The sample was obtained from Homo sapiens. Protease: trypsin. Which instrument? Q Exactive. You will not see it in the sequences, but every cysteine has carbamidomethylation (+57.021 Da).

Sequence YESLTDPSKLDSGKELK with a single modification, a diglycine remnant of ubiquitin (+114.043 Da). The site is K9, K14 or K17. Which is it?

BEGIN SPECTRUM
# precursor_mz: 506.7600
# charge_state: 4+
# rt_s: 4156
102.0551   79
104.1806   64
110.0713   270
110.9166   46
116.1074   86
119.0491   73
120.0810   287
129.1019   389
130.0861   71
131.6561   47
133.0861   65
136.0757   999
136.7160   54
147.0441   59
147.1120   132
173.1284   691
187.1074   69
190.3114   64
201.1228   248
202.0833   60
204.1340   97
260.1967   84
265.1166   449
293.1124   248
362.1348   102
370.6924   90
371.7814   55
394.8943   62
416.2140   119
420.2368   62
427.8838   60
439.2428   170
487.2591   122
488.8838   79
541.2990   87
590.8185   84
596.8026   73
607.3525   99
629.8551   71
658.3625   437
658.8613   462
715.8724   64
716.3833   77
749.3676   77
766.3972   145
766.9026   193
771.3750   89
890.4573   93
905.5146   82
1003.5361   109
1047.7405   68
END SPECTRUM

K14 bears the modification, and the peptide is YESLTDPSKLDSGK[+114.0429]ELK. For y1 at 147.1120 and y2 at 260.1967, K14 gives a match and placement on K17 gives none. K14 fits y7 at 890.4573 and y8 at 1003.5361; the alternative, K9, fails to.

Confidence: 0.99
Peak labels:
E immonium: 102.0551
y1-H2O: 129.1019
y1-NH3: 130.0861
Y immonium: 136.0757
y1: 147.1120
y2: 260.1967
a2: 265.1166
b2: 293.1124
b3-H2O: 362.1348
y11^3: 439.2428
int PSKLD: 541.2990
y11^2: 658.3625
y11^2 M+1: 658.8613
y12^2: 715.8724
y13^2: 766.3972
y13^2 M+1: 766.9026
y7: 890.4573
y8: 1003.5361